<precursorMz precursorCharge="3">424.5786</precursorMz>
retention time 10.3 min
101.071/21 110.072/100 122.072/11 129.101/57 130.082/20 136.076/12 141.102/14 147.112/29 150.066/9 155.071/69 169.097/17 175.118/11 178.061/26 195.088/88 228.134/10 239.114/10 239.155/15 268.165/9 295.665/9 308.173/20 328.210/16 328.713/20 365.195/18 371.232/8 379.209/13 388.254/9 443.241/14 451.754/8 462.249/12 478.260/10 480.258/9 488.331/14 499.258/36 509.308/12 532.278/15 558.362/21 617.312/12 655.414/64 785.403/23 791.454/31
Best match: GHLATHPAVQLK
Probability correct: 0.99
Precursor error: -0.5 ppm
Share of listed intensity explained: 62%
Backbone bonds with an ion: 9 of 11
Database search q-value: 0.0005
Protein: Vitellogenin-like (AOXY_G13922, A0AAD8G1Q3)
Stretches of unproven order: G1-H2, Q10-L11
Marked peaks:
| m/z | ion |
|---|---|
| 147.112 | y1 |
| 388.254 | y3 |
| 558.362 | y5 |
| 655.414 | y6 |
| 328.210 | y6^2+ |
| 195.088 | b2 |
| 308.173 | b3 |
| 379.209 | b4 |
| 480.258 | b5 |
| 617.312 | b6 |
| 785.403 | b8 |
| 129.101 | y1-H2O |
| 371.232 | y3-NH3 |
| 462.249 | b5-H2O |
| 141.102 | internal PA-CO |
| 169.097 | internal PA |
| 228.134 | internal VQ |
| 239.114 | internal TH |
| 268.165 | internal PAV |
| 509.308 | internal PAVQL |
| 101.071 | immonium Q |
| 110.072 | immonium H |

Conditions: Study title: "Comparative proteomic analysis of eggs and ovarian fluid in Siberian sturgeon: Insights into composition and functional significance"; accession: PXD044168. The biological material was derived from Acipenser baerii. The protease used was trypsin. Spectrometer: Orbitrap Exploris 480.